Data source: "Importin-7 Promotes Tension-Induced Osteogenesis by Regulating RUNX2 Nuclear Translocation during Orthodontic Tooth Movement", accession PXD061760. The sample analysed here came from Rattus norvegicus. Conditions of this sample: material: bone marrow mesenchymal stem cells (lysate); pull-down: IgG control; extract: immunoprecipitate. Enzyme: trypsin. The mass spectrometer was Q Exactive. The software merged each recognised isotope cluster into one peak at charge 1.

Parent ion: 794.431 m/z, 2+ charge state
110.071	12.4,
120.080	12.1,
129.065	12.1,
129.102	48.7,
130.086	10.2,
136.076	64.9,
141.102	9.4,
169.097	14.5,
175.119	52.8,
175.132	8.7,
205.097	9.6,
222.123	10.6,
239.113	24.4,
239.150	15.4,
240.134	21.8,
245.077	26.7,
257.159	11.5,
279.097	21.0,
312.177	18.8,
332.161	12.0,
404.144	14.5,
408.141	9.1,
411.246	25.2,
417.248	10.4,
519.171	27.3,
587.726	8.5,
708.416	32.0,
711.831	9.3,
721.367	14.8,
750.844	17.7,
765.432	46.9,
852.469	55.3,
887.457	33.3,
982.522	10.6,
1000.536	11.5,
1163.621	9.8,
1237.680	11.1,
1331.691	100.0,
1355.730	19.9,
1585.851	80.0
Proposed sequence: KQPAYLGGENLELR (confidence 0.90)
Mods: none
Molecular formula: C70H114N20O22
Matched intensity: 38%
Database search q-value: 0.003
From protein: Chromodomain helicase DNA binding protein 2 (Chd2, A0A0G2KA92)
Position in protein: 485-498
Measured neutral mass: 1586.847 Da
Residues the ladder does not order: K1-Q2, P3-A4, G7-L11, E12-L13
Peak assignments: 175.12 -> y1, 417.25 -> y3, 887.46 -> y8, 1000.54 -> y9, 1163.62 -> y10, 1331.69 -> y12, 257.16 -> b2, 982.52 -> y9-H2O, 721.37 -> y13-H2O(2+), 239.15 -> b2-H2O, 240.13 -> b2-NH3, 332.16 -> PAY internal, 136.08 -> Y immonium